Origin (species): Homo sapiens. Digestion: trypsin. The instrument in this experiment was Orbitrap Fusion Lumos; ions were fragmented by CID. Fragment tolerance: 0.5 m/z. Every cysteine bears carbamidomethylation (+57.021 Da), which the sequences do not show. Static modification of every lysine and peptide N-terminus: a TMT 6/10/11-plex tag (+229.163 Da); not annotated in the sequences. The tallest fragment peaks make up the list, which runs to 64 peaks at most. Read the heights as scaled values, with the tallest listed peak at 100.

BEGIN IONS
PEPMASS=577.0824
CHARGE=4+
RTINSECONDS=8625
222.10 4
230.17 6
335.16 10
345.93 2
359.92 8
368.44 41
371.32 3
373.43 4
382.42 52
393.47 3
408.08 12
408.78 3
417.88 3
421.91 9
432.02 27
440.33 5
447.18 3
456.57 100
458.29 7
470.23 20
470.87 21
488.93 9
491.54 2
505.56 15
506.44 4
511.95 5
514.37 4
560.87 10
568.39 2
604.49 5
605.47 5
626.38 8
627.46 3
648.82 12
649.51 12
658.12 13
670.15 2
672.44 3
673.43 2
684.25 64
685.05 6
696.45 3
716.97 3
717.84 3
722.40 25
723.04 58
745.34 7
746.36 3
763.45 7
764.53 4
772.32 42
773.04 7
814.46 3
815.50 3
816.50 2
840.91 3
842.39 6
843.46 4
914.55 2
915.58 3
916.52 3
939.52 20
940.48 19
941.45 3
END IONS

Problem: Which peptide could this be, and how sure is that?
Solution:
1. PLWHVFKPPPALECR [almost certain]

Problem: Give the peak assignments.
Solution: 335.16 [y2 +CR], 842.39 [y7], 421.91 [y7(2+)], 939.52 [y8 +P], 470.23 [y8(2+)], 648.82 [y9(2+) +K], 722.40 [y10(2+) +F], 772.32 [y11(2+) +V], 560.87 [y12(3+) +H], 440.33 [b2 +PL], 626.38 [b3 +W], 763.45 [b4 +H], 382.42 [b4(2+)], 432.02 [b5(2+) +V], 505.56 [b6(2+) +F], 684.25 [b7(2+) +K], 456.57 [b7(3+)], 488.93 [b8(3+) +P], 658.12 [b13(3+)], 447.18 [y3-NH3], 627.46 [b3 isotope]

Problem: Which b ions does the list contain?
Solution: b2, b3, b4, b5, b6, b7, b8 and b13.

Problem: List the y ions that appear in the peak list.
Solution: y2, y7, y8, y9, y10, y11 and y12.

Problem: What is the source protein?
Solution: Rho-associated protein kinase 1 (ROCK1, Q13464), residues 1248 to 1262.

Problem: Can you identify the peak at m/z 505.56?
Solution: m/z 505.56 is assigned as b6(2+), that is, the first 6 residues (PLWHVF), charge 2+.